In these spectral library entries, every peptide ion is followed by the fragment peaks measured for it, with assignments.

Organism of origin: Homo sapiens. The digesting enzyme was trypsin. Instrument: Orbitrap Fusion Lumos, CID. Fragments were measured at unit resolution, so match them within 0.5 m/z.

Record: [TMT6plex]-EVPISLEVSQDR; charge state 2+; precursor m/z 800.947
peak 230.22 I=5
peak 331.19 I=11 a1
peak 359.17 I=35 b1
peak 376.29 I=3
peak 430.20 I=11 a2
peak 458.22 I=37 b2
peak 459.21 I=2 b2 iso1
peak 488.18 I=3 y4-NH3
peak 505.21 I=3 y4
peak 524.30 I=3
peak 534.32 I=3
peak 548.23 I=5
peak 555.30 I=2 b3
peak 604.26 I=14 y5
peak 668.40 I=10 b4
peak 695.28 I=6
peak 696.30 I=2
peak 733.29 I=5 y6
peak 754.65 I=3
peak 755.52 I=7 b5
peak 764.56 I=5
peak 765.48 I=3
peak 768.92 I=2
peak 783.56 I=5
peak 784.84 I=3
peak 785.88 I=3
peak 786.76 I=2
peak 792.09 I=19 p-H2O++
peak 808.46 I=3
peak 829.68 I=4
peak 835.72 I=8
peak 836.39 I=2
peak 846.50 I=3 y7
peak 868.48 I=5 b6
peak 874.29 I=2
peak 885.01 I=10
peak 903.88 I=4
peak 933.37 I=7 y8
peak 936.31 I=2
peak 942.57 I=2
peak 969.41 I=2
peak 997.53 I=20 b7
peak 998.58 I=3 b7 iso1
peak 1008.84 I=2
peak 1046.57 I=3 y9
peak 1068.56 I=4
peak 1077.30 I=5
peak 1078.00 I=4
peak 1078.76 I=3
peak 1096.60 I=11 b8
peak 1125.54 I=3 y10-H2O
peak 1126.47 I=2
peak 1143.58 I=100 y10
peak 1144.55 I=22 y10 iso1
peak 1183.66 I=3 b9
peak 1242.64 I=20 y11
peak 1243.67 I=4 y11 iso1
peak 1371.62 I=4
peak 1426.72 I=26 b11
peak 1427.67 I=6 b11 iso1
peak 1443.75 I=9
peak 1444.74 I=10
peak 1445.71 I=16
peak 1446.65 I=6
Estimated confidence: secure

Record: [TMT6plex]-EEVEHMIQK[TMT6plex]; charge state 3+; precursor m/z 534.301
peak 175.13 I=5
peak 230.17 I=6
peak 276.20 I=35
peak 376.32 I=15 y1
peak 413.34 I=6
peak 424.58 I=3
peak 425.40 I=32
peak 427.31 I=61 b5++
peak 443.27 I=5 y5++
peak 463.24 I=4
peak 478.89 I=5
peak 487.28 I=5
peak 489.53 I=4
peak 492.86 I=30 b6++
peak 494.25 I=4
peak 498.49 I=4
peak 502.35 I=5
peak 504.28 I=27 y2
peak 505.37 I=5 y2 iso1
peak 508.46 I=6
peak 512.81 I=10
peak 513.86 I=9
peak 516.40 I=5
peak 518.24 I=4
peak 519.09 I=3
peak 519.83 I=14
peak 520.82 I=4
peak 522.95 I=6
peak 523.82 I=4
peak 524.62 I=4
peak 525.50 I=10
peak 528.52 I=14 p-H2O+++
peak 549.40 I=15 b7++
peak 554.20 I=8
peak 579.25 I=5
peak 587.26 I=4 b3
peak 595.33 I=4
peak 599.41 I=5 y3-H2O
peak 613.38 I=10
peak 616.58 I=3
peak 617.41 I=19 y3
peak 618.32 I=4 y3 iso1
peak 627.98 I=8
peak 648.90 I=4
peak 649.85 I=16
peak 654.73 I=7
peak 659.84 I=8
peak 663.79 I=100
peak 664.81 I=5
peak 669.46 I=9
peak 678.49 I=7
peak 686.73 I=4
peak 691.60 I=4
peak 692.34 I=6
peak 705.11 I=8
peak 707.30 I=5
peak 714.17 I=16
peak 716.34 I=7 b4
peak 722.15 I=23
peak 723.08 I=39
peak 724.06 I=8
peak 748.45 I=5 y4
peak 752.35 I=10
peak 853.49 I=5 b5
Estimated confidence: secure

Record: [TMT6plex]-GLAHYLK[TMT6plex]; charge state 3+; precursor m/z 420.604
peak 136.03 I=9 immonium Y
peak 230.15 I=2
peak 249.09 I=6
peak 277.18 I=4
peak 282.69 I=3
peak 290.74 I=15
peak 304.08 I=2
peak 304.77 I=100 b4++
peak 305.60 I=1
peak 325.10 I=1
peak 326.78 I=6 y3++
peak 372.29 I=11 a2
peak 375.50 I=3
peak 376.24 I=44 y1
peak 377.26 I=8
peak 378.05 I=1
peak 386.31 I=71 b5++
peak 387.23 I=1
peak 395.31 I=6 y4++
peak 400.27 I=2 b2
peak 411.92 I=2
peak 414.61 I=11 p-H2O+++
peak 428.87 I=3
peak 442.88 I=15 b6++
peak 444.03 I=1
peak 451.67 I=3
peak 470.34 I=1
peak 471.31 I=43 b3
peak 472.25 I=8 b3 iso1
peak 488.38 I=2
peak 489.35 I=69 y2
peak 490.29 I=12 y2 iso1
peak 551.64 I=3
peak 552.39 I=4
peak 580.29 I=1
peak 607.39 I=2
peak 608.33 I=32 b4
peak 609.35 I=7 b4 iso1
peak 652.31 I=41 y3
peak 653.31 I=11 y3 iso1
Estimated confidence: secure

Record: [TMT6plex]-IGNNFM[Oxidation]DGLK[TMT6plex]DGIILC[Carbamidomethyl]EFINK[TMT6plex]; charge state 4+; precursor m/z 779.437
peak 375.46 I=7
peak 376.24 I=23 y1
peak 437.15 I=8
peak 473.30 I=14 y2-NH3
peak 489.42 I=9
peak 490.34 I=100 y2
peak 491.28 I=23 y2 iso1
peak 516.20 I=6
peak 520.54 I=7 y6++
peak 550.20 I=7
peak 586.37 I=11 y3-NH3
peak 603.39 I=40 y3
peak 604.42 I=15 y3 iso1
peak 617.34 I=11
peak 643.34 I=8
peak 649.49 I=7
peak 655.25 I=18
peak 663.29 I=7
peak 680.92 I=6
peak 692.94 I=22
peak 722.45 I=6
peak 733.66 I=6
peak 737.04 I=8
peak 738.08 I=5
peak 744.52 I=7
peak 750.62 I=19 y4
peak 751.48 I=11 y4 iso1
peak 758.75 I=14
peak 759.49 I=7
peak 761.56 I=8
peak 765.54 I=5
peak 767.58 I=6
peak 770.70 I=12
peak 783.26 I=12 b10++
peak 789.36 I=20
peak 829.20 I=9
peak 832.65 I=10
peak 838.45 I=58
peak 839.41 I=9
peak 840.52 I=5
peak 862.41 I=6
peak 863.47 I=6
peak 869.32 I=18 b12++
peak 876.24 I=78
peak 879.58 I=6 y5
peak 883.03 I=5
peak 883.72 I=6
peak 914.10 I=9
peak 915.57 I=6
peak 916.52 I=13 b13-H2O++
peak 924.75 I=6
peak 925.73 I=77 b13++
peak 926.61 I=14
peak 973.19 I=12 b14-H2O++
peak 982.23 I=83 b14++
peak 983.08 I=15
peak 1038.78 I=65 b15++
peak 1039.67 I=25
peak 1118.84 I=14 b16++
peak 1119.63 I=6
peak 1183.39 I=54 b17++
peak 1184.18 I=23
peak 1256.94 I=47 b18++
peak 1257.69 I=23
Estimated confidence: secure